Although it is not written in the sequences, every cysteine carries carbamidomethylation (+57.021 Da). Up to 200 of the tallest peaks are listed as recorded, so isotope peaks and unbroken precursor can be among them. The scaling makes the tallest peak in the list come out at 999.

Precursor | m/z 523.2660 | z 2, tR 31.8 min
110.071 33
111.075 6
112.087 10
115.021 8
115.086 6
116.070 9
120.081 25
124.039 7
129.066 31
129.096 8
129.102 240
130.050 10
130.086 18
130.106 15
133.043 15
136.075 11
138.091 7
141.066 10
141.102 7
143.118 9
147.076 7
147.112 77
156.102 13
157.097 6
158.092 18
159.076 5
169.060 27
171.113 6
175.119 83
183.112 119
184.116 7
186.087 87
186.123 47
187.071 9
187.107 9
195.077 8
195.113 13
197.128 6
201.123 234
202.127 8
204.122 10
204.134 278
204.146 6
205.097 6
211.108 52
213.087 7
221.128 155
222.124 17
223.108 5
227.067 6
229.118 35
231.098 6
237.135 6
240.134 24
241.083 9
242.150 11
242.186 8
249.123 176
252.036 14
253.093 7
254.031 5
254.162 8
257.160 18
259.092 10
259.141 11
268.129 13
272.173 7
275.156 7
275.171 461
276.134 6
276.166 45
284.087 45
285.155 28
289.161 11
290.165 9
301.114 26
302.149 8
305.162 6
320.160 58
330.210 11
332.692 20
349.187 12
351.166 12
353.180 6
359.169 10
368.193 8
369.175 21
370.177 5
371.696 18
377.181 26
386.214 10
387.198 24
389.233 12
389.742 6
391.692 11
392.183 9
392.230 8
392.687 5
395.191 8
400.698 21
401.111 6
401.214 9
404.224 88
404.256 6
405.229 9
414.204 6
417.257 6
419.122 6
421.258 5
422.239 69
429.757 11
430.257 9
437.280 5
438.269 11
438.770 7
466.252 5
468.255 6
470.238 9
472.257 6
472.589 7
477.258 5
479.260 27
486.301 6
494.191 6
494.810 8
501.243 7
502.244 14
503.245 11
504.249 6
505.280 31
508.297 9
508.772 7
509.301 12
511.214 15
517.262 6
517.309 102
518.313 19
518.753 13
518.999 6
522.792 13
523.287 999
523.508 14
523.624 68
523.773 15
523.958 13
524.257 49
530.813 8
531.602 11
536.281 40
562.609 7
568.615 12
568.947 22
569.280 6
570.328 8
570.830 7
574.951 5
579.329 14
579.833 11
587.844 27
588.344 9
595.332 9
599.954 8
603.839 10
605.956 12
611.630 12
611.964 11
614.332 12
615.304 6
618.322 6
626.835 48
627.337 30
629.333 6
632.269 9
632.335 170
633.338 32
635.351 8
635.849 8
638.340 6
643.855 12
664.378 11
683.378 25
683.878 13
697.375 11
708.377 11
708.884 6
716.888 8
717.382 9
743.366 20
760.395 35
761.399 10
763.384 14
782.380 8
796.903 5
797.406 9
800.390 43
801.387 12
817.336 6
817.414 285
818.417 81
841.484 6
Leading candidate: EVGQDIQTR
Probability correct: 0.99
Mods: none | Theoretical neutral mass: 1044.5200 Da | Error: -2.4 ppm | Backbone bonds with an ion: 7 of 8 | Source protein: Oleosin (GLYMA_05G004300, A0A0R0JP17) | Precursor neutral mass: 1044.517 Da | Residues whose order the peaks leave open: E1-V2
Marked peaks: 175.119 (y1) | 276.166 (y2) | 404.224 (y3) | 517.309 (y4) | 632.335 (y5) | 760.395 (y6) | 817.414 (y7) | 229.118 (b2) | 158.092 (y1-NH3) | 259.141 (y2-NH3) | 386.214 (y3-H2O) | 387.198 (y3-NH3) | 615.304 (y5-NH3) | 743.366 (y6-NH3) | 371.696 (y6-H2O^2+) | 800.390 (y7-NH3) | 400.698 (y7-NH3^2+) | 211.108 (b2-H2O) | 268.129 (b3-H2O) | 511.214 (b5-H2O) | 201.123 (a2) | 285.155 (int. VGQ) | 301.114 (int. GQD) | 112.087 (immonium R-NH3) | 202.127 (a2 isotope) | 405.229 (y3 isotope) | 518.313 (y4 isotope) | 633.338 (y5 isotope) | 761.399 (y6 isotope) | 801.387 (y7-NH3 isotope) | 818.417 (y7 isotope)

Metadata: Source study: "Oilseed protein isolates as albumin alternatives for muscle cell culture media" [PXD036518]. Conditions of this sample: organism: Glycine max; material: soybean protein isolate; extract: alkaline extraction, acid precipitation, soluble at pH 7.2, ultrafiltration 3 kDa. Protein cleavage by trypsin. Instrument: Orbitrap Exploris 480; fragmentation: HCD.